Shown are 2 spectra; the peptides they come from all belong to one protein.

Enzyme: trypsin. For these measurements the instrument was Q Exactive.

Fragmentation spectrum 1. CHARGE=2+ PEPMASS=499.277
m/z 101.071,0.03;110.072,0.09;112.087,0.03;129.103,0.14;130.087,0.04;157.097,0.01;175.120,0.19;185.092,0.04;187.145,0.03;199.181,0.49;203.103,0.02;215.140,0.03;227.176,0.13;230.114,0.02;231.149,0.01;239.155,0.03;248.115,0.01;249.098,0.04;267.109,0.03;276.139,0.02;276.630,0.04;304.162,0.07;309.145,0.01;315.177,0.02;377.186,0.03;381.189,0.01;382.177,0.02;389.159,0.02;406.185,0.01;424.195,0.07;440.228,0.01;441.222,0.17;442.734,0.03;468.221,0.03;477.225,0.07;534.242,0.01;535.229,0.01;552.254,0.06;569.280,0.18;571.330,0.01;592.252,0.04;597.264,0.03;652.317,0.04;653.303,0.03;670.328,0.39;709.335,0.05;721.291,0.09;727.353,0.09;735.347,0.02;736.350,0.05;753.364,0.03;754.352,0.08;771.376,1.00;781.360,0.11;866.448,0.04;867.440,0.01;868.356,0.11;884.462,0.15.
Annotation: 175.120 (y1 +R); 304.162 (y2 +E); 441.222 (y3 +H); 569.280 (y4 +Q); 670.328 (y5 +T); 771.376 (y6 +T); 884.462 (y7 +L); 442.734 (y7(2+)); 227.176 (b2 +LL); 424.195 (y3-NH3); 552.254 (y4-NH3); 276.139 (y4-H2O(2+)); 276.630 (y4-NH3(2+)); 652.317 (y5-H2O); 653.303 (y5-NH3); 753.364 (y6-H2O); 754.352 (y6-NH3); 377.186 (y6-H2O(2+)); 866.448 (y7-H2O); 867.440 (y7-NH3); 199.181 (a2); 185.092 (internal TT-H2O); 187.145 (internal LT-CO); 203.103 (internal TT); 215.140 (internal LT); 230.114 (internal TQ); 249.098 (internal HE-H2O); 267.109 (internal HE); 468.221 (internal TTQH); 101.071 (immonium Q); 110.072 (immonium H); 112.087 (immonium R-NH3)
What it could be:
- LLTTQHER (prob. 99%)
Looks chimeric with: KFEDAC[+57.0215]AR (2+), giving 406.185 (y3); 477.225 (y4); 592.252 (y5); 721.291 (y6)

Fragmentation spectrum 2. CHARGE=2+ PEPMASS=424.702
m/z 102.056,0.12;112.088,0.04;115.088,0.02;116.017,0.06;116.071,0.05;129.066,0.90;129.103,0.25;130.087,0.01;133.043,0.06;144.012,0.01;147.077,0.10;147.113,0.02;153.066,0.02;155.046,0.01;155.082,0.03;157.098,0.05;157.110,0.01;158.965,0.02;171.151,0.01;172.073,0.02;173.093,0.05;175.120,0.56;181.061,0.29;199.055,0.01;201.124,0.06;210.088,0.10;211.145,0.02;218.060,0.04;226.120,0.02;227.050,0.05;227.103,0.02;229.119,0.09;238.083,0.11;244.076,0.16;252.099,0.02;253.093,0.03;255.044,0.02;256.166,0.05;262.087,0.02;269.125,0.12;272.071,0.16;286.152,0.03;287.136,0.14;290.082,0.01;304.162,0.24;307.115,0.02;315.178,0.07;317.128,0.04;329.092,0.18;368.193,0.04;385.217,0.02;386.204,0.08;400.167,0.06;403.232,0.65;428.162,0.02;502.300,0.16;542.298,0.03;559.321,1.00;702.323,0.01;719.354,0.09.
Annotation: 175.120 (y1 +R); 304.162 (y2 +E); 403.232 (y3 +V); 502.300 (y4 +V); 559.321 (y5 +G); 719.354 (y6 +C[+57.0215]); 290.082 (b2 +EC[+57.0215]); 157.110 (y1-H2O); 286.152 (y2-H2O); 287.136 (y2-NH3); 385.217 (y3-H2O); 386.204 (y3-NH3); 542.298 (y5-NH3); 702.323 (y6-NH3); 272.071 (b2-H2O); 329.092 (b3-H2O); 428.162 (b4-H2O); 102.056 (a1); 262.087 (a2); 129.103 (internal GV-CO); 157.098 (internal GV); 201.124 (internal VE-CO); 218.060 (internal C[+57.0215]G); 229.119 (internal VE); 256.166 (internal GVV); 317.128 (internal C[+57.0215]GV); 112.088 (immonium R-NH3); 133.043 (immonium C(cam))
What it could be:
- EC[+57.0215]GVVER (prob. 99%)

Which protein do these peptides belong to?
Oxaloacetate decarboxylase beta chain 1 (oadB, A0A0B7GYH1, Treponema phagedenis).

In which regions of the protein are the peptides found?
LLTTQHER (271-278), ECGVVER (326-332).

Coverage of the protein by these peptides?
They cover 3% of the protein, 15 of its 460 residues.